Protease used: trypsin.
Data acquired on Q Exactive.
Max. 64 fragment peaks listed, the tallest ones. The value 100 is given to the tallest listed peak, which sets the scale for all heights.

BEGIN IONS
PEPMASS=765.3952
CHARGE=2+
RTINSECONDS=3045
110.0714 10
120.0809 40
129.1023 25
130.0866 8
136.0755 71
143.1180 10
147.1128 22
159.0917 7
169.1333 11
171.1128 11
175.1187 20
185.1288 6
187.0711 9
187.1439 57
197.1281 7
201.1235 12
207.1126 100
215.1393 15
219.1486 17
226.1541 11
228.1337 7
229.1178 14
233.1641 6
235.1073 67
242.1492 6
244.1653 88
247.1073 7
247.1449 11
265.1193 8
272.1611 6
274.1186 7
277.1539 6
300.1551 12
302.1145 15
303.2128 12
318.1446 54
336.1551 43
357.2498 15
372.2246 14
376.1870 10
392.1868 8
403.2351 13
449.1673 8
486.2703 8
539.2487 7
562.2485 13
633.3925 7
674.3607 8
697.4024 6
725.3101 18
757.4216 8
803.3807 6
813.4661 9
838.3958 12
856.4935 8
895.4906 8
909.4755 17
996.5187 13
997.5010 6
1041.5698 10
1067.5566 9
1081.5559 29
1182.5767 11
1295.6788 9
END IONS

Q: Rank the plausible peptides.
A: AYTIGEFDLYIPK
Conf.: 99%

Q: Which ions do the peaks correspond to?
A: imm. F at 120.0809, y1-H2O at 129.1023, y1-NH3 at 130.0866, imm. Y at 136.0755, IG-CO internal at 143.1180, y1 at 147.1128, IG internal at 171.1128, GE internal at 187.0711, TI-CO internal at 187.1439, TI-H2O internal at 197.1281, DL-CO internal at 201.1235, a2 at 207.1126, TI internal at 215.1393, y2-H2O at 226.1541, DL internal at 229.1178, b2 at 235.1073, y2 at 244.1653, YT-H2O internal at 247.1073, YT internal at 265.1193, TIG internal at 272.1611, LY internal at 277.1539, IGE internal at 300.1551, b3-H2O at 318.1446, b3 at 336.1551, y3 at 357.2498, FDL internal at 376.1870, GEFD internal at 449.1673, FDLY internal at 539.2487, y5 at 633.3925, y7 at 895.4906, y9 at 1081.5559, y11 at 1295.6788

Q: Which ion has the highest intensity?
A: For m/z 207.1126, the assignment is a2: the first 2 residues (AY), charge 1+, minus CO.

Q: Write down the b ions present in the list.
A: b2 and b3.

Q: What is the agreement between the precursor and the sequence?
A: -3.6 ppm, based on a calculated m/z of 765.3979.